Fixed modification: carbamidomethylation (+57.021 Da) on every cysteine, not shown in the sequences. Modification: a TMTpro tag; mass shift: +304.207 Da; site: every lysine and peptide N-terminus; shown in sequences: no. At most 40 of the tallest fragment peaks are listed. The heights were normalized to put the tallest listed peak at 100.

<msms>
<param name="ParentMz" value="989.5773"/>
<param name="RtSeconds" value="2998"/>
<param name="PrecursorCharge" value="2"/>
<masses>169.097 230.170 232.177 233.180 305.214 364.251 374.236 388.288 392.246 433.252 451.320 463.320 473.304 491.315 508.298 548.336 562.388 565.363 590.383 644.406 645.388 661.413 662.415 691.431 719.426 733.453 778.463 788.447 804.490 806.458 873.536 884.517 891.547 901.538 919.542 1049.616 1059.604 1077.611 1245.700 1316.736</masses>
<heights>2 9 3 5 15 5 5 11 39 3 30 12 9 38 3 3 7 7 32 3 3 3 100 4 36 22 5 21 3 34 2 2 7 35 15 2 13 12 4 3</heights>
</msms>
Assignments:
y_1+ +K: 451.32
y_2+ +N: 565.36
y_3+ +P: 662.42
y_4+ +A: 733.45
y_5+ +A: 804.49
y_6+ +P: 901.54
y_8+ +AS: 1059.60
b_1+ +S: 392.25
b_2+ +V: 491.32
b_3+ +V: 590.38
b_4+ +E: 719.43
b_5+ +S: 806.46
b_6+ +I: 919.54
b_8+ +AS: 1077.61
b_10+ +PA: 1245.70
b_11+ +A: 1316.74
y_2-NH3+: 548.34
y_3-H2O+: 644.41
y_3-NH3+: 645.39
y_6-NH3+: 884.52
b_2-H2O+: 473.30
b_5-H2O+: 788.45
a_1+: 364.25
a_2+: 463.32
a_3+: 562.39
a_4+: 691.43
a_5+: 778.46
a_6+: 891.55
a_8+: 1049.62
internal-PA: 169.10
intact tag: 305.21
Putative peptide: SVVESIASPAAPNK - 99%
Mods: only the fixed ones
Chemical formula: C75[13C]14H150N18[15N]4O27
Theoretical neutral mass: 1977.1392 Da
Precursor error: +0.4 ppm
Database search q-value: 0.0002
Protein match: Serine/threonine-protein kinase PAK 3 (Pak3, Q62829)
Organism: Rattus norvegicus
Residues whose order the peaks leave open: A7-S8

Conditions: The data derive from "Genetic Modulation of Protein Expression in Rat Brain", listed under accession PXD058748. Organism: Rattus norvegicus. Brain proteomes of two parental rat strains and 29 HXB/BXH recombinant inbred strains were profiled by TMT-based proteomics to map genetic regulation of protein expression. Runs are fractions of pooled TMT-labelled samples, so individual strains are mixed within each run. Conditions of this sample: material: whole brain. Proteolysis was carried out with trypsin. MS instrument: Orbitrap Fusion | fragmentation: HCD.